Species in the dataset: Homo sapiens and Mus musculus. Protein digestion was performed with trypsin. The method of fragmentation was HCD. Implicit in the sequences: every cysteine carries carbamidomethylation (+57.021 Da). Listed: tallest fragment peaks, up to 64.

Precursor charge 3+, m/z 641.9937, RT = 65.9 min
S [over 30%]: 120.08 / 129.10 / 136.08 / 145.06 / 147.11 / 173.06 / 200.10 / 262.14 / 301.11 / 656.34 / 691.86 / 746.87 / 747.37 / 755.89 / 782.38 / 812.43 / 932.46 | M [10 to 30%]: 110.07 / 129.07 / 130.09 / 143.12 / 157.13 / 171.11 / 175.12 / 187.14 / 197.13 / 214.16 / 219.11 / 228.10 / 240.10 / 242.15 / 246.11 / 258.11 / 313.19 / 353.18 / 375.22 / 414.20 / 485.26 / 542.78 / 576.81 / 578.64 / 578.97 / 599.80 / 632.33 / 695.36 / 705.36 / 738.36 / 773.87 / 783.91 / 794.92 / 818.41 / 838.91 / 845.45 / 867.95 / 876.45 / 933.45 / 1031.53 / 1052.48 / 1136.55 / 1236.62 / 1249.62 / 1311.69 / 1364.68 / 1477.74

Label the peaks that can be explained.
147.11 = y1 | 262.14 = y2 | 375.22 = y3 | 485.26 = y8^2 | 542.78 = y9^2 | 599.80 = y10^2 | 1311.69 = y11 | 656.34 = y11^2 | 691.86 = y12^2 | 755.89 = y13^2 | 812.43 = y14^2 | 876.45 = y15^2 | 173.06 = b1 | 301.11 = b2 | 414.20 = b3 | 129.10 = y1-H2O | 130.09 = y1-NH3 | 746.87 = y13-H2O^2 | 747.37 = y13-NH3^2 | 867.95 = y15-NH3^2 | 145.06 = a1 | 129.07 = AG internal | 200.10 = QA internal | 214.16 = QL-CO internal | 219.11 = FA internal | 242.15 = QL internal | 313.19 = LQA internal | 120.08 = F immonium | 136.08 = Y immonium

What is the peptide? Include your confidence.
1) [Carbamyl]-EQLQALNDRFAGYIDK (90%)

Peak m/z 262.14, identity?
m/z 262.14 is identified as y2, representing the last 2 residues (DK), charge 1+.

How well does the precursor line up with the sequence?
The computed m/z is 641.9902; the error is therefore +5.5 ppm.